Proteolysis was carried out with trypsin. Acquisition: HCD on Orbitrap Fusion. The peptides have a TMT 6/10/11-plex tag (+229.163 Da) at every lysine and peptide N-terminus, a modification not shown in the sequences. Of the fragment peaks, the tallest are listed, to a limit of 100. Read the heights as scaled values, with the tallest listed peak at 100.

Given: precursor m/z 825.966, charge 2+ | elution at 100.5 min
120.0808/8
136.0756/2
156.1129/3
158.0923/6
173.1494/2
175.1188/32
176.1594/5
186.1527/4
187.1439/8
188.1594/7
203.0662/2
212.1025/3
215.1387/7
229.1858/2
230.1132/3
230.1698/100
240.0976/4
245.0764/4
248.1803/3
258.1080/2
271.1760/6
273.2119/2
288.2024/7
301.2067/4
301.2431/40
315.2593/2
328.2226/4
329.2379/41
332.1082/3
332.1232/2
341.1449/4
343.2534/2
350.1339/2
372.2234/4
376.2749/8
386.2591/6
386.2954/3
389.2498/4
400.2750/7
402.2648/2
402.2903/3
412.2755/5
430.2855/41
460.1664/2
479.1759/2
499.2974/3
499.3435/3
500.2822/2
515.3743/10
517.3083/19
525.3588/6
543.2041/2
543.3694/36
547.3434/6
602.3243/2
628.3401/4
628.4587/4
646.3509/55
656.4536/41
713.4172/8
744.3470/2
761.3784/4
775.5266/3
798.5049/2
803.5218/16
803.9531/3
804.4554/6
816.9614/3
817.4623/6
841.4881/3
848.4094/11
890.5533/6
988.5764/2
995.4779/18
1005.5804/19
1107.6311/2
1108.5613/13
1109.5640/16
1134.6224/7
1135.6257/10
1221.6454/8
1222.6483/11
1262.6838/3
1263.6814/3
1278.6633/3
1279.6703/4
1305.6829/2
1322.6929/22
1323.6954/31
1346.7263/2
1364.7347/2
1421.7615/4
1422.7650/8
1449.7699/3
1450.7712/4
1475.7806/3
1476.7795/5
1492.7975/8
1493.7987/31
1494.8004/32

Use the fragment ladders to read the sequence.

The precursor appears at m/z 825.966 with charge 2+; its neutral mass is 1649.917 Da.

y series, read from the C-terminus, beginning at water plus a proton (19.018):
y1 175.1188: +156.1010 = R
y2 288.2024: +113.0836 = L/I
y3 389.2498: +101.0474 = T
y4 517.3083: +128.0585 = Q
y5 646.3509: +129.0426 = E
y6 761.3784: +115.0275 = D
y7 848.4094: +87.0310 = S
y8 995.4779: +147.0685 = F
y9 1108.5613: +113.0834 = L/I
y10 1221.6454: +113.0841 = L/I
y11 1322.6929: +101.0475 = T
Remainder from the last y ion to MH+: 328.23 = V with the terminal +229.16

b ions, from the N-terminus, starting at a proton (1.007):
b1 329.2379: +328.2306 = V with the terminal +229.16
b2 430.2855: +101.0476 = T
b3 543.3694: +113.0839 = L/I
b4 656.4536: +113.0842 = L/I
b5 803.5218: +147.0682 = F
b6 890.5533: +87.0315 = S
b7 1005.5804: +115.0271 = D
b8 1134.6224: +129.0420 = E
b9 1262.6838: +128.0614 = Q
From: last b ion; to: whole peptide (MH+ - H2O); difference: 370.23 = an unresolved gap

Match = VTLLFSDEQTLR, mass (calc.) = 1649.919 Da. Caveat: nothing in these steps tells L from I.

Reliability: 99%
Assigned peaks: y1 +R = 175.1188 | y2 +L = 288.2024 | y3 +T = 389.2498 | y4 +Q = 517.3083 | y5 +E = 646.3509 | y6 +D = 761.3784 | y7 +S = 848.4094 | y8 +F = 995.4779 | y9 +L = 1108.5613 | y10 +L = 1221.6454 | y11 +T = 1322.6929 | b1 +V = 329.2379 | b2 +T = 430.2855 | b3 +L = 543.3694 | b4 +L = 656.4536 | b5 +F = 803.5218 | b6 +S = 890.5533 | b7 +D = 1005.5804 | b8 +E = 1134.6224 | b9 +Q = 1262.6838 | y1-NH3 = 158.0923 | y2-NH3 = 271.1760 | y3-NH3 = 372.2234 | y4-H2O = 499.2974 | y4-NH3 = 500.2822 | y5-H2O = 628.3401 | y6-NH3 = 744.3470 | y10-H2O^2 = 602.3243 | b2-H2O = 412.2755 | b3-H2O = 525.3588 | a1 = 301.2431 | a2 = 402.2903 | a3 = 515.3743 | a4 = 628.4587 | a5 = 775.5266 | precursor-H2O^2 = 816.9614 | TL-CO internal = 187.1439 | SD internal = 203.0662 | QT-H2O internal = 212.1025 | TL internal = 215.1387 | QT internal = 230.1132 | EQ-H2O internal = 240.0976 | DE internal = 245.0764 | EQ internal = 258.1080 | TLL internal = 328.2226 | SDE internal = 332.1082 | FSD-H2O internal = 332.1232 | FSD internal = 350.1339 | SDEQ internal = 460.1664 | FSDE internal = 479.1759 | imm. F = 120.0808 | intact tag = 230.1698 | y9 iso1 = 1109.5640 | b8 iso1 = 1135.6257 | y10 iso1 = 1222.6483 | b9 iso1 = 1263.6814 | y11 iso1 = 1323.6954